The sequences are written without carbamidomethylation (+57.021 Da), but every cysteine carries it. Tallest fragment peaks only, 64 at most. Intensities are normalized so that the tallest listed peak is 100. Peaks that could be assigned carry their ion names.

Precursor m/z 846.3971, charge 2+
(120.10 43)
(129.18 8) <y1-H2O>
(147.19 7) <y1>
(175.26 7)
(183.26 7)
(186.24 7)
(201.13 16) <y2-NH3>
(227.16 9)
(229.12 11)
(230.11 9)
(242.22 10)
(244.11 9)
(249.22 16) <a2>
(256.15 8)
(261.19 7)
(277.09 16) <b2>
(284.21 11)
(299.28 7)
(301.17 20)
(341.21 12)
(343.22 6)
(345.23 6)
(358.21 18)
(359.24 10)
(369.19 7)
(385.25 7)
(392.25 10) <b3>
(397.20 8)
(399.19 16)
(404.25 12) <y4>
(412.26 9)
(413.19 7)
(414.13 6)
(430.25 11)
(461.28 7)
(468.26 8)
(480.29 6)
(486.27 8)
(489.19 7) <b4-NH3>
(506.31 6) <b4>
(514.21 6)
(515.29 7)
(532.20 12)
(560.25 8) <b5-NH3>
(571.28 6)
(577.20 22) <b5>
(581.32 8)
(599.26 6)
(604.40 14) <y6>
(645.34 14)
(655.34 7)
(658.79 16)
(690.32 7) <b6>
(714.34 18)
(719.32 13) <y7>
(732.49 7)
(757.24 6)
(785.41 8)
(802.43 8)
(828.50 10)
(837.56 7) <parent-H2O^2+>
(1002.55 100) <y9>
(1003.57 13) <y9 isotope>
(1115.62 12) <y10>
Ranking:
1. FEDNALPWDSIDAAK (0.99)
PTMs: none; Error: -2.5 ppm; Stretches of unproven order: F1-E2, P7-W8, S10-I11, D12-A14

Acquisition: Sample details: organism: Salmonella enterica serovar Typhimurium; material: cells; medium: M9CA medium with glucose. The proteins had been digested by trypsin. Mass spectrometer used: Orbitrap Fusion Lumos. Fragment tolerance: 0.5 m/z.